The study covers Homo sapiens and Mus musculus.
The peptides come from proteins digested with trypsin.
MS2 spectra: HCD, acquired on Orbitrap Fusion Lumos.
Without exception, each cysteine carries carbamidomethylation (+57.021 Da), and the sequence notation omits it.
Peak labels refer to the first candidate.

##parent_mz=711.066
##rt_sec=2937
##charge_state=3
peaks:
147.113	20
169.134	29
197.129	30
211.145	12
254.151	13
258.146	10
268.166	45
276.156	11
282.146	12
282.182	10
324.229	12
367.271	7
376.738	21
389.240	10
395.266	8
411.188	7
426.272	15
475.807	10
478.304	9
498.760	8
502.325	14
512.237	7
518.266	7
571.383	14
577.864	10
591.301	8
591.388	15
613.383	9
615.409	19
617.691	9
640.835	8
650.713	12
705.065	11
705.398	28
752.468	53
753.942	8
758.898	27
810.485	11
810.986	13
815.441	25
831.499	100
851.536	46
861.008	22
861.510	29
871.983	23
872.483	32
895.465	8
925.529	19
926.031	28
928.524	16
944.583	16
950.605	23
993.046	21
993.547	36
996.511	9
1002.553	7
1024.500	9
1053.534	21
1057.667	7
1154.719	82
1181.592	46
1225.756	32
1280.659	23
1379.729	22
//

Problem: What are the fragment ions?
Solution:
752.468	y6
1181.592	b11
851.536	y7
993.547	b18^2 iso1
872.483	b16^2 iso1
861.510	y15^2 iso1
705.398	p-17^3
926.031	y16^2 iso1
758.898	b14^2
815.441	b15^2
871.983	b16^2
950.605	y8
1280.659	b12
861.008	y15^2
1379.729	b13
993.046	b18^2
376.738	y6^2
1053.534	b10
147.113	y1
925.529	y16^2
615.409	y5
928.524	b17^2
426.272	y7^2
502.325	y4
810.986	y14^2 iso1
254.151	a3
282.146	b3
276.156	y2
705.065	p-18^3
810.485	y14^2
389.240	y3
475.807	y8^2
258.146	y2-18
996.511	b9
640.835	b12^2
895.465	b8
591.301	b11^2
753.942	y13^2
498.760	b9^2
411.188	b4
518.266	b10-18^2
512.237	b5

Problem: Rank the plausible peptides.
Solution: [-17.0265]-QAVETLRNTGQVVHLLLEK (confident, 99%)

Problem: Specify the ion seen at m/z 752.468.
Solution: The annotation at m/z 752.468 is y6, which stands for the last 6 residues (HLLLEK), charge 1+.